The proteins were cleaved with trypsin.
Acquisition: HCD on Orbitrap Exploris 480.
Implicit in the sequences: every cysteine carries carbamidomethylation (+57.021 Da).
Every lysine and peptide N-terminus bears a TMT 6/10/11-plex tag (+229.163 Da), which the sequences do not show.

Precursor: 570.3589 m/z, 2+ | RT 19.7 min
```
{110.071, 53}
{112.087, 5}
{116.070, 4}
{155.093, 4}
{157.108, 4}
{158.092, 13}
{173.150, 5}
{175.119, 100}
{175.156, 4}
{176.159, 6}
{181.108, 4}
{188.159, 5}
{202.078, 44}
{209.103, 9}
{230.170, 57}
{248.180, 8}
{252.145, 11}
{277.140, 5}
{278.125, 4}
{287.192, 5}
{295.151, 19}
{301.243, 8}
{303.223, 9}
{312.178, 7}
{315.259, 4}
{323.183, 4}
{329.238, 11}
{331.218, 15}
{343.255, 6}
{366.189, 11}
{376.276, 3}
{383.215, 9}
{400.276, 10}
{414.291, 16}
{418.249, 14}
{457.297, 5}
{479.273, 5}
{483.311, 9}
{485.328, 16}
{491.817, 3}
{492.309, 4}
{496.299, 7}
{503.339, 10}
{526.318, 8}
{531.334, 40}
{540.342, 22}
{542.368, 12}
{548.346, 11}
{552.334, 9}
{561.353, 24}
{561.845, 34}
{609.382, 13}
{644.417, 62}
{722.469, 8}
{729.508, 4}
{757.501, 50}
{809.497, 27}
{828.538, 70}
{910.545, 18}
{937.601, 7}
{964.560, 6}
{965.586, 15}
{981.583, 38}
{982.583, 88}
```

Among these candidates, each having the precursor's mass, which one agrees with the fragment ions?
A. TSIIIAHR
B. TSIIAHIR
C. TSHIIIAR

Result: A, TSIIIAHR. Matched b and y ions stand at 13 for A, 11 for B and 7 for C.

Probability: 99%
Interpreted peaks:
| m/z | ion |
|---|---|
| 175.119 | y1 |
| 312.178 | y2 |
| 383.215 | y3 |
| 496.299 | y4 |
| 609.382 | y5 |
| 722.469 | y6 |
| 809.497 | y7 |
| 331.218 | b1 |
| 418.249 | b2 |
| 531.334 | b3 |
| 644.417 | b4 |
| 757.501 | b5 |
| 828.538 | b6 |
| 157.108 | y1-H2O |
| 158.092 | y1-NH3 |
| 295.151 | y2-NH3 |
| 366.189 | y3-NH3 |
| 479.273 | y4-NH3 |
| 303.223 | a1 |
| 503.339 | a3 |
| 729.508 | a5 |
| 561.353 | p-H2O++ |
| 561.845 | p-NH3++ |
| 181.108 | int(AH-CO) |
| 209.103 | int(AH) |
| 110.071 | H immonium |
| 112.087 | R-NH3 immonium |
| 230.170 | tag ion |